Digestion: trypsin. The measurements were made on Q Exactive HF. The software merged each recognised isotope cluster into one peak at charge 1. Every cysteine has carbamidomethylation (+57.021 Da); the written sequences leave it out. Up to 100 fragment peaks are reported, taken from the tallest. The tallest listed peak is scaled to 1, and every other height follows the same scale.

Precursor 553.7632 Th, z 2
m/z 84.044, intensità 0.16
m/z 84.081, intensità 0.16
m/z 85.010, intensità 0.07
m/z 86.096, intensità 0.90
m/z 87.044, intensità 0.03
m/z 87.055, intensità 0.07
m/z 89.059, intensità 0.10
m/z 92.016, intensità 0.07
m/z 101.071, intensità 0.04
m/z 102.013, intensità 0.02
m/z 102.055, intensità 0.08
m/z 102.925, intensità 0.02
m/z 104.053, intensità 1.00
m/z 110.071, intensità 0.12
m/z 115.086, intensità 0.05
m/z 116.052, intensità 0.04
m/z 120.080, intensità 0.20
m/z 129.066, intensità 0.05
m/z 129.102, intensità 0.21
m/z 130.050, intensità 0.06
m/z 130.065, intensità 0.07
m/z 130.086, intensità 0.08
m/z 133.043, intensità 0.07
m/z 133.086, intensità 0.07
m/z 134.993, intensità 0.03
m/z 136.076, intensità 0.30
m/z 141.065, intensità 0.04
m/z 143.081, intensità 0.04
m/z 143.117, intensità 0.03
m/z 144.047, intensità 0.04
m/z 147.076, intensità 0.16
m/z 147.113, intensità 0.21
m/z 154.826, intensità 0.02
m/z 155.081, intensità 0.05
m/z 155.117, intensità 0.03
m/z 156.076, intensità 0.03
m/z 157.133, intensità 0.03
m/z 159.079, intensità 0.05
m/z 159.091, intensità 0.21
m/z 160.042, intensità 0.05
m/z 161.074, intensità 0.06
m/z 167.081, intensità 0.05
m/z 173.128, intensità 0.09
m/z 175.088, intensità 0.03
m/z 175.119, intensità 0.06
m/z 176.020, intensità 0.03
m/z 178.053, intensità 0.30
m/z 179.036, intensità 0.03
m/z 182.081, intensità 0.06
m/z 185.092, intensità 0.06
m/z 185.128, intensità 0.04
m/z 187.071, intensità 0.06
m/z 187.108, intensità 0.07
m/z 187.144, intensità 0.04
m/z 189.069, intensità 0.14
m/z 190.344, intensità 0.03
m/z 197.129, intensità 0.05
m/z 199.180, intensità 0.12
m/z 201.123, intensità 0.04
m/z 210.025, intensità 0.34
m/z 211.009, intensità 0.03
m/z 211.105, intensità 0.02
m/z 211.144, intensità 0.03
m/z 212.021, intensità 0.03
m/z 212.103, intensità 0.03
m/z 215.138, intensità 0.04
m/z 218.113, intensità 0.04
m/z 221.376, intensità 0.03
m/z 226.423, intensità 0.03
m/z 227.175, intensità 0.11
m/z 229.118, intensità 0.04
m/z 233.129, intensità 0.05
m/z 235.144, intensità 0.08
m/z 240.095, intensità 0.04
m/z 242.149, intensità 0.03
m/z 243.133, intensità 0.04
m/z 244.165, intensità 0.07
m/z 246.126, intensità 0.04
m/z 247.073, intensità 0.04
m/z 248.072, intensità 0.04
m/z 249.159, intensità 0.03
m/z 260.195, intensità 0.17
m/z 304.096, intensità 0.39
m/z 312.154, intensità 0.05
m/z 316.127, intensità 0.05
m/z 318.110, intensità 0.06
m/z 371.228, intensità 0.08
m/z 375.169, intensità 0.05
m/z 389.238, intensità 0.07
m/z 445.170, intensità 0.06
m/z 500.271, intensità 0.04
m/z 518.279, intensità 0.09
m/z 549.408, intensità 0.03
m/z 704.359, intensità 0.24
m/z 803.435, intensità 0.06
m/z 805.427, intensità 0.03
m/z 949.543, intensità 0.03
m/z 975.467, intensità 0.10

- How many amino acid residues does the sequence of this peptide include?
  A total of 9 residues.

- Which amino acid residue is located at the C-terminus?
  That is lysine (K).

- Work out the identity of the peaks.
  147.11 [y1]; 260.20 [y2]; 389.24 [y3]; 518.28 [y4]; 704.36 [y5]; 803.44 [y6]; 975.47 [y8]; 189.07 [b2]; 304.10 [b3]; 129.10 [y1-H2O]; 130.09 [y1-NH3]; 371.23 [y3-H2O]; 500.27 [y4-H2O]; 161.07 [a2]; 215.14 [int. EL-CO]; 243.13 [int. EL]; 316.13 [int. WE]; 445.17 [int. WEE]; 84.04 [Imm-E-H2O]; 84.08 [Imm-K-NH3]; 86.10 [Imm-L/I]; 102.06 [Imm-E]; 104.05 [Imm-M]; 159.09 [Imm-W]

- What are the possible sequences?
  - MGDVWEELK - 99%

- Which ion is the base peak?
  The signal at m/z 104.053 is annotated Imm-M: the immonium ion of methionine.

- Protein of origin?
  SH3 domain-containing protein 21 (Sh3d21, Q7TSG5), residues 510 to 518.

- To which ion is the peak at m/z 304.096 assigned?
  The peak at m/z 304.096 is the ion b3, which here means the first 3 residues (MGD), charge 1+.

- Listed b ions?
  b2 and b3.